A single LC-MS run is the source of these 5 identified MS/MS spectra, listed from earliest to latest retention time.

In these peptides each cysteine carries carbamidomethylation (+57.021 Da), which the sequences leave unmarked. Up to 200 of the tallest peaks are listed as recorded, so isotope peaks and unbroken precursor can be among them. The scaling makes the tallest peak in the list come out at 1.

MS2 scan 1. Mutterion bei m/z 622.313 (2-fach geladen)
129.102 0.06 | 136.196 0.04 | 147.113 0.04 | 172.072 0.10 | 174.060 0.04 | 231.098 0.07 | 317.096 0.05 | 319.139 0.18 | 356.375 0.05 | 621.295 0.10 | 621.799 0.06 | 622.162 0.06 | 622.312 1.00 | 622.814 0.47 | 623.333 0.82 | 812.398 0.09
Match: NGFLANHQNTK
Posterior probability: 90%
Backbone bonds with an ion: 4 of 10
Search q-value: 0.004
Ions assigned:
| m/z | ion |
|---|---|
| 129.102 | y1-H2O |
| 147.113 | y1 |
| 172.072 | b2 |
| 319.139 | b3 |
| 622.312 | precursor++ |
| 622.814 | precursor++ isotope |
| 812.398 | y7 |

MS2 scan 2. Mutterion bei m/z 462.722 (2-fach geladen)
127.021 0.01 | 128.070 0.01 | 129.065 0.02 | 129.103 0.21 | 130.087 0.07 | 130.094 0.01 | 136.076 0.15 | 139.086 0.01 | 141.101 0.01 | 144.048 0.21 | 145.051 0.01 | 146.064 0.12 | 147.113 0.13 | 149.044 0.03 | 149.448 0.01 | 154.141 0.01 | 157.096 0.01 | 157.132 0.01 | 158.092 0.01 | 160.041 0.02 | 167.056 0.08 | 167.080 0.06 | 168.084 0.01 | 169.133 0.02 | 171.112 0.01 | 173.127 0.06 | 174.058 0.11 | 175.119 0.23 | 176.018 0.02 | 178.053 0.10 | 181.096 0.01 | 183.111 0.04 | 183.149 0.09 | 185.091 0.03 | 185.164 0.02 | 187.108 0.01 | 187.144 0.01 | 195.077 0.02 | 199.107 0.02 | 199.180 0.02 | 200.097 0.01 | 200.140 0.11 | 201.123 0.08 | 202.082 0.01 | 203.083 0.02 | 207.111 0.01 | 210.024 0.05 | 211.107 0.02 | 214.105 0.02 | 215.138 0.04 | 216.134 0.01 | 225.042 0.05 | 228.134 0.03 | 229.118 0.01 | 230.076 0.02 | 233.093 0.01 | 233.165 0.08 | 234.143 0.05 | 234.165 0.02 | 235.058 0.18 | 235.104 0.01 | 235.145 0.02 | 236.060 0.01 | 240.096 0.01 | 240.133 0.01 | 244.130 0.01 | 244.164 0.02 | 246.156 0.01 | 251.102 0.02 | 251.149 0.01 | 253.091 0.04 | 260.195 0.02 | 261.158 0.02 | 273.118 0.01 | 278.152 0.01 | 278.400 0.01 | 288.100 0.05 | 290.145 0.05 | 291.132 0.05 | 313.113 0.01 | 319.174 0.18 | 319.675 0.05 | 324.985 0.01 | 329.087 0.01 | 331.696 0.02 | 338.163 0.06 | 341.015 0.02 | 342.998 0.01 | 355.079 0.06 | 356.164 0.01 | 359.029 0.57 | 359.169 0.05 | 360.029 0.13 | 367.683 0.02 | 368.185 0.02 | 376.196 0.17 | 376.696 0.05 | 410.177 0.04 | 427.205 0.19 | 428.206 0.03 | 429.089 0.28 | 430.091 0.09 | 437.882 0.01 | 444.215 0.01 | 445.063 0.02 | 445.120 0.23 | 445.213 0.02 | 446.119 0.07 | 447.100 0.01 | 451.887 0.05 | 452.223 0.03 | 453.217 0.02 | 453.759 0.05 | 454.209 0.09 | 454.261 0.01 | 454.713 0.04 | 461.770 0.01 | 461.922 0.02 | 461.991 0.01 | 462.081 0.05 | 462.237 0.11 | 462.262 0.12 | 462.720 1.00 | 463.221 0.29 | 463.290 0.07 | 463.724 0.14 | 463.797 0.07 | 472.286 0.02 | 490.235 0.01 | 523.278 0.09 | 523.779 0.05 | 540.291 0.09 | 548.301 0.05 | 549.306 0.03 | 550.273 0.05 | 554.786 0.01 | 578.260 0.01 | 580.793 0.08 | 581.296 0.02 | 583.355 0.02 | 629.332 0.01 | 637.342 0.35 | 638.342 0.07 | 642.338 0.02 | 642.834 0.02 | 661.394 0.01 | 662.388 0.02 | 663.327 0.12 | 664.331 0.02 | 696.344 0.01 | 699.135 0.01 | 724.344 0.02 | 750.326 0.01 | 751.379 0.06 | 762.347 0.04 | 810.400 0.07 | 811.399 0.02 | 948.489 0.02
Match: [+42.0106]-MNPIHDR
Posterior probability: 99%
Backbone bonds with an ion: 6 of 6
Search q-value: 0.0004
Ions assigned:
| m/z | ion |
|---|---|
| 146.064 | a1 |
| 158.092 | y1-NH3 |
| 174.058 | b1 |
| 175.119 | y1 |
| 273.118 | y2-NH3 |
| 288.100 | b2 |
| 290.145 | y2 |
| 319.174 | y5++ |
| 319.675 | y5++ isotope |
| 367.683 | y6-NH3++ |
| 368.185 | y6-NH3++ isotope |
| 376.196 | y6++ |
| 376.696 | y6++ isotope |
| 410.177 | y3-NH3 |
| 427.205 | y3 |
| 428.206 | y3 isotope |
| 454.209 | precursor-NH3++ |
| 454.713 | precursor-NH3++ isotope |
| 462.720 | precursor++ |
| 463.221 | precursor++ isotope |
| 463.724 | precursor++ 2nd isotope |
| 540.291 | y4 |
| 637.342 | y5 |
| 638.342 | y5 isotope |
| 750.326 | b6 |
| 751.379 | y6 |

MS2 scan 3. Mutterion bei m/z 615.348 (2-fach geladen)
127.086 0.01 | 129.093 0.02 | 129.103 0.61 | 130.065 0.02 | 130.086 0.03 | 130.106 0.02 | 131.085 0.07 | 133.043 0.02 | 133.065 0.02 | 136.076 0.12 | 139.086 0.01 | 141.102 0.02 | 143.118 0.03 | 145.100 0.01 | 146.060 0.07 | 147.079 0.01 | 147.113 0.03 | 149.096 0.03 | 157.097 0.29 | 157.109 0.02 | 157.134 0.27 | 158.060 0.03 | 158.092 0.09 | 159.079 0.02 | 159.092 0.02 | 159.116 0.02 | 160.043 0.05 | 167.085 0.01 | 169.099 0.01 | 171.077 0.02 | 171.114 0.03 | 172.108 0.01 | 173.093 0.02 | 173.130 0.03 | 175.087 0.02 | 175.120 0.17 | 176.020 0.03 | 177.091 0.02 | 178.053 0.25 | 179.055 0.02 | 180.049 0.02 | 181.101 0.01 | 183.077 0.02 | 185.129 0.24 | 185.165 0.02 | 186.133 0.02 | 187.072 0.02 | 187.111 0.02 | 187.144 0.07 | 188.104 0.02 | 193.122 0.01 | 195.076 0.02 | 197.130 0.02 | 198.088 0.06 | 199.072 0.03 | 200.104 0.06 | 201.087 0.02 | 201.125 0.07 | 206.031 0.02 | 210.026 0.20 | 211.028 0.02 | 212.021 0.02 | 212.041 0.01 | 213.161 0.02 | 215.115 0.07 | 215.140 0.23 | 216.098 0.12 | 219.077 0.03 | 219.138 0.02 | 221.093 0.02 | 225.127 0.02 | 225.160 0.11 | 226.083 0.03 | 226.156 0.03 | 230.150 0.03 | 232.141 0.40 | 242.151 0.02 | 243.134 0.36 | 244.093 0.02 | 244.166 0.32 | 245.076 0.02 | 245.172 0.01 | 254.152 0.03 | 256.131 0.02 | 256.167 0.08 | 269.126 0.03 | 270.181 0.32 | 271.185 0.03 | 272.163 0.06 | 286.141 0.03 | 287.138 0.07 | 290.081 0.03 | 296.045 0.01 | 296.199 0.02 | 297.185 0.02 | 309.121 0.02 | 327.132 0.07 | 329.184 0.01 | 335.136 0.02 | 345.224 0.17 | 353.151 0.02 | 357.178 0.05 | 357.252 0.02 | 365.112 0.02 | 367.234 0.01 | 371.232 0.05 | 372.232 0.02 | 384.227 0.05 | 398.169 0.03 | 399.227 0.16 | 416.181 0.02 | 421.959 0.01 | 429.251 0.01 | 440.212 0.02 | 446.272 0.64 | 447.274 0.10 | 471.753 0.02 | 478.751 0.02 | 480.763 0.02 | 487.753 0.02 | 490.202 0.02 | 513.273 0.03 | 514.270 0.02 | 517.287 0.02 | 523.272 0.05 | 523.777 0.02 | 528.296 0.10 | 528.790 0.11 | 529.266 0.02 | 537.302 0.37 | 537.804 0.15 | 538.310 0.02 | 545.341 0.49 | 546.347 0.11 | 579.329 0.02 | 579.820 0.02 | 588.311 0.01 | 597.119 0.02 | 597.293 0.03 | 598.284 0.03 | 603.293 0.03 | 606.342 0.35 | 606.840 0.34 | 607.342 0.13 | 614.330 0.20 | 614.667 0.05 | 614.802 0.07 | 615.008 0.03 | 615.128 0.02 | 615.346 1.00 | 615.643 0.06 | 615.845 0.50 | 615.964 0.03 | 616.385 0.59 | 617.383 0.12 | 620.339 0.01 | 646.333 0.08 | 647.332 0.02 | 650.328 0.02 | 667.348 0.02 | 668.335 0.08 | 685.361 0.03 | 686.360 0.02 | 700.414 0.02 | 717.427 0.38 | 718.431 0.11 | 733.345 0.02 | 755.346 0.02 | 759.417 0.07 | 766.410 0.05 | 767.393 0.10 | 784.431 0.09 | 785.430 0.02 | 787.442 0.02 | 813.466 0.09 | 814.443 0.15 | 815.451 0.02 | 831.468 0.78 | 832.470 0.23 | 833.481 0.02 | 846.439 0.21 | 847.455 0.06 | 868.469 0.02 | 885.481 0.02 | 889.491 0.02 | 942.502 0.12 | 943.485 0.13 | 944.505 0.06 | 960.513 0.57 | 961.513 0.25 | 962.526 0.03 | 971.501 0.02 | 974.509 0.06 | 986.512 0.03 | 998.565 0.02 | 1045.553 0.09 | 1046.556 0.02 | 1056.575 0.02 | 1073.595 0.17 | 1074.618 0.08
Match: GVLENTAVTIGR
Posterior probability: 99%
Backbone bonds with an ion: 9 of 11
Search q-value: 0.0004
Ions assigned:
| m/z | ion |
|---|---|
| 129.103 | a2 |
| 130.106 | a2 isotope |
| 139.086 | b2-H2O |
| 143.118 | int AV-CO |
| 157.097 | b2 |
| 157.109 | y1-H2O |
| 158.092 | y1-NH3 |
| 171.114 | int AV |
| 173.093 | int TA |
| 173.130 | int VT-CO |
| 175.120 | y1 |
| 185.165 | int VL-CO |
| 187.144 | int TI-CO |
| 188.104 | int NT-CO |
| 197.130 | int TI-H2O |
| 198.088 | int NT-H2O |
| 201.125 | int VT |
| 213.161 | int VL |
| 215.115 | y2-NH3 |
| 215.140 | int TI |
| 216.098 | int NT |
| 226.083 | int EN-H2O |
| 232.141 | y2 |
| 243.134 | int LE |
| 244.093 | int EN |
| 254.152 | int TAV-H2O |
| 269.126 | int NTA-H2O |
| 270.181 | b3 |
| 271.185 | b3 isotope |
| 272.163 | int TAV |
| 287.138 | int NTA |
| 345.224 | y3 |
| 357.178 | int LEN |
| 371.232 | a4 |
| 372.232 | a4 isotope |
| 399.227 | b4 |
| 416.181 | int ENTA |
| 429.251 | y4-NH3 |
| 446.272 | y4 |
| 447.274 | y4 isotope |
| 471.753 | y9-H2O++ |
| 480.763 | y9++ |
| 513.273 | b5 |
| 528.296 | y10-H2O++ |
| 528.790 | y10-NH3++ |
| 537.302 | y10++ |
| 537.804 | y10++ isotope |
| 538.310 | y10++ 2nd isotope |
| 545.341 | y5 |
| 546.347 | y5 isotope |
| 597.293 | b6-NH3 |
| 606.342 | precursor-H2O++ |
| 606.840 | precursor-H2O++ isotope |
| 607.342 | precursor-H2O++ 2nd isotope |
| 615.346 | precursor++ |
| 615.845 | precursor++ isotope |
| 667.348 | b7-H2O |
| 717.427 | y7 |
| 718.431 | y7 isotope |
| 766.410 | b8-H2O |
| 767.393 | b8-NH3 |
| 784.431 | b8 |
| 785.430 | b8 isotope |
| 813.466 | y8-H2O |
| 814.443 | y8-NH3 |
| 815.451 | y8-NH3 isotope |
| 831.468 | y8 |
| 832.470 | y8 isotope |
| 942.502 | y9-H2O |
| 943.485 | y9-NH3 |
| 960.513 | y9 |
| 961.513 | y9 isotope |
| 998.565 | b10 |
| 1056.575 | y10-NH3 |
| 1073.595 | y10 |

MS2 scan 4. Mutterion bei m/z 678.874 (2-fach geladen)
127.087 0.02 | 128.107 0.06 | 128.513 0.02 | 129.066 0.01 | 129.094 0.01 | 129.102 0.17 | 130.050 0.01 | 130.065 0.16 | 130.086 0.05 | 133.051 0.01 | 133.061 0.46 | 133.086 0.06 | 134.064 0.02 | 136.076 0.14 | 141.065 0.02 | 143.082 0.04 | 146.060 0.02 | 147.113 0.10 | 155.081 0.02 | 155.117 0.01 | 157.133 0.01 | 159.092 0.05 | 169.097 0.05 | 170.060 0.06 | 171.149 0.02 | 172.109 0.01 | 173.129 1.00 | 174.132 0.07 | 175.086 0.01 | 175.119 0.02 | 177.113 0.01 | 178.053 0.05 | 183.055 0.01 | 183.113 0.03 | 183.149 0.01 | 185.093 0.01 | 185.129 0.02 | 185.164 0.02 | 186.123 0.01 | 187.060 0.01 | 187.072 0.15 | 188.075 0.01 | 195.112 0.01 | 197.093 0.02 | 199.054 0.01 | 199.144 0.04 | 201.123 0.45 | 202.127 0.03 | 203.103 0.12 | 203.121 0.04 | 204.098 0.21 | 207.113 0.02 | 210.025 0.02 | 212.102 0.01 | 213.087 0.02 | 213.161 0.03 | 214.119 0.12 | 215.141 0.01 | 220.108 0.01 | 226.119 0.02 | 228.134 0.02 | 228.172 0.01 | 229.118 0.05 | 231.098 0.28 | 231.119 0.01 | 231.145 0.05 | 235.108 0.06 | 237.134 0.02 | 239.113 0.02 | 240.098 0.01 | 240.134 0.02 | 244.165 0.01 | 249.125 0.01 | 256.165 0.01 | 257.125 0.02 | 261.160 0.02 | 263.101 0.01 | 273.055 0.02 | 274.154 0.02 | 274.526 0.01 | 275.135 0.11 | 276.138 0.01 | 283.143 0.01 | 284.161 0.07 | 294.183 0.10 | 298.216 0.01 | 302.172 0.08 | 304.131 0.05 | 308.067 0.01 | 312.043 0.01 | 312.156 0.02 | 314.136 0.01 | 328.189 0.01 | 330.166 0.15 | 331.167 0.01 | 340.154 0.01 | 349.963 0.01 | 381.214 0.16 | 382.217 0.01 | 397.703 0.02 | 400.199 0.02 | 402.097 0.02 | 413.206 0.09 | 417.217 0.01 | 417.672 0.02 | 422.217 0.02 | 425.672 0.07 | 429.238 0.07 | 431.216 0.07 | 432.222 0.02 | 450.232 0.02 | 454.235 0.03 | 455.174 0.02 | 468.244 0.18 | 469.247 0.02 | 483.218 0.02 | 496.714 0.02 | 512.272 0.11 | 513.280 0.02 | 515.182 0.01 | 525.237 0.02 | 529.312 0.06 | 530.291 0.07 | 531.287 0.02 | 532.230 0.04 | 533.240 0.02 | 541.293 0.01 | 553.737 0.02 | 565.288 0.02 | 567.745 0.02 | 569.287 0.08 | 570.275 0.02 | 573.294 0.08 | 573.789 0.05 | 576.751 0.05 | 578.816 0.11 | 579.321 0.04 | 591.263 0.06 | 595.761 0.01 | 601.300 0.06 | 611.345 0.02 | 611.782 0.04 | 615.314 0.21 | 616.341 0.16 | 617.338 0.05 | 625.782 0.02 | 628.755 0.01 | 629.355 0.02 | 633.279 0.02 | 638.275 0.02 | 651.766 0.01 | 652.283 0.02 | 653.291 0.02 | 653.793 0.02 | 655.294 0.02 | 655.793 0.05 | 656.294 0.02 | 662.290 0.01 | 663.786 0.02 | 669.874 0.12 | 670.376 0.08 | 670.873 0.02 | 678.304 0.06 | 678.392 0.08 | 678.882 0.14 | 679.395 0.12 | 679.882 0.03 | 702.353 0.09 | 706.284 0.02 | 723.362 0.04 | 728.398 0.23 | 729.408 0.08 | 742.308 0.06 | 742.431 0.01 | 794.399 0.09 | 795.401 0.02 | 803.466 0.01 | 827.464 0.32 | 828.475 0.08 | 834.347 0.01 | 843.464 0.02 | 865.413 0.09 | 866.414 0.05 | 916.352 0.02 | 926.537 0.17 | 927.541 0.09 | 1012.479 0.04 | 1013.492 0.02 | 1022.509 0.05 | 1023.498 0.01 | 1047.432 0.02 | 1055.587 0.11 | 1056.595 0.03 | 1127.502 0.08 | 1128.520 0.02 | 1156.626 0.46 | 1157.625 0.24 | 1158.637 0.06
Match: TVTEVVIFSSFK
Posterior probability: 99%
Backbone bonds with an ion: 10 of 11
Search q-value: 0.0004
Ions assigned:
| m/z | ion |
|---|---|
| 129.102 | y1-H2O |
| 130.086 | y1-NH3 |
| 147.113 | y1 |
| 171.149 | int VV-CO |
| 173.129 | a2 |
| 174.132 | a2 isotope |
| 183.113 | b2-H2O |
| 185.164 | int VI-CO |
| 199.144 | int VV |
| 201.123 | b2 |
| 202.127 | b2 isotope |
| 203.103 | int TE-CO |
| 207.113 | int FS-CO |
| 213.087 | int TE-H2O |
| 213.161 | int VI |
| 229.118 | int EV |
| 231.098 | int TE |
| 235.108 | int FS |
| 261.160 | int IF |
| 284.161 | b3-H2O |
| 294.183 | y2 |
| 302.172 | b3 |
| 312.156 | int VTE-H2O |
| 328.189 | int EVV |
| 330.166 | int VTE |
| 331.167 | int VTE isotope |
| 381.214 | y3 |
| 382.217 | y3 isotope |
| 413.206 | b4-H2O |
| 429.238 | int VTEV |
| 431.216 | b4 |
| 432.222 | b4 isotope |
| 450.232 | y4-H2O |
| 468.244 | y4 |
| 469.247 | y4 isotope |
| 512.272 | b5-H2O |
| 530.291 | b5 |
| 578.816 | y10++ |
| 579.321 | y10++ isotope |
| 611.345 | b6-H2O |
| 615.314 | y5 |
| 629.355 | b6 |
| 669.874 | precursor-H2O++ |
| 670.376 | precursor-H2O++ isotope |
| 670.873 | precursor-H2O++ 2nd isotope |
| 728.398 | y6 |
| 742.431 | b7 |
| 827.464 | y7 |
| 828.475 | y7 isotope |
| 926.537 | y8 |
| 927.541 | y8 isotope |
| 1055.587 | y9 |
| 1056.595 | y9 isotope |
| 1156.626 | y10 |
| 1157.625 | y10 isotope |
| 1158.637 | y10 2nd isotope |

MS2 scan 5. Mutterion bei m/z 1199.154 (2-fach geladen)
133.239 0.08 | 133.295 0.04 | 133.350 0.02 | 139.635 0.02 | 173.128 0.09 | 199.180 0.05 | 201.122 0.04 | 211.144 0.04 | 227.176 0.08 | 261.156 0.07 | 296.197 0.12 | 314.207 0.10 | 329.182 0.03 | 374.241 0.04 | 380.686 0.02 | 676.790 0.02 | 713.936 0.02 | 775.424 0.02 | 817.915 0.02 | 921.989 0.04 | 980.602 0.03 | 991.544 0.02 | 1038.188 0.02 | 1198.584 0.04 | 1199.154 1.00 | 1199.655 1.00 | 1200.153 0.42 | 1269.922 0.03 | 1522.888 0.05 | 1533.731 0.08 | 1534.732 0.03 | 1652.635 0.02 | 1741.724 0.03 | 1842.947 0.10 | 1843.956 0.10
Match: ILSIQPLVSNIDQNSNSSIINK
Posterior probability: 90%
Backbone bonds with an ion: 7 of 21
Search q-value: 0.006
Ions assigned:
| m/z | ion |
|---|---|
| 173.128 | int LS-CO |
| 199.180 | a2 |
| 201.122 | int LS |
| 211.144 | int PL |
| 227.176 | b2 |
| 261.156 | y2 |
| 296.197 | b3-H2O |
| 314.207 | b3 |
| 329.182 | int SIQ |
| 374.241 | y3 |
| 775.424 | y7 |
| 921.989 | y17++ |
| 1199.154 | precursor++ |
| 1199.655 | precursor++ isotope |
| 1200.153 | precursor++ 2nd isotope |
| 1533.731 | y14 |
| 1534.732 | y14 isotope |
| 1842.947 | y17 |
| 1843.956 | y17 isotope |

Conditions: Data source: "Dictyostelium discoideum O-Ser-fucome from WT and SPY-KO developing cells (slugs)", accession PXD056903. The analysed material came from Dictyostelium discoideum. O-fucosylated proteins of Dictyostelium discoideum slugs were captured by immunoprecipitation with anti-O-Ser-fucose antibodies. Wild-type AX3 was compared with a spy knockout lacking the O-fucosyltransferase, using three biological replicates with three technical replicates each. Sample details: strain: AX3; genotype: wild type; treatment: immunoprecipitation with anti-O-Ser-fucose antibody; extract: anti-FOS immunoprecipitate. The peptides come from proteins digested with trypsin. The instrument was Q Exactive Plus, and the fragmentation method was HCD.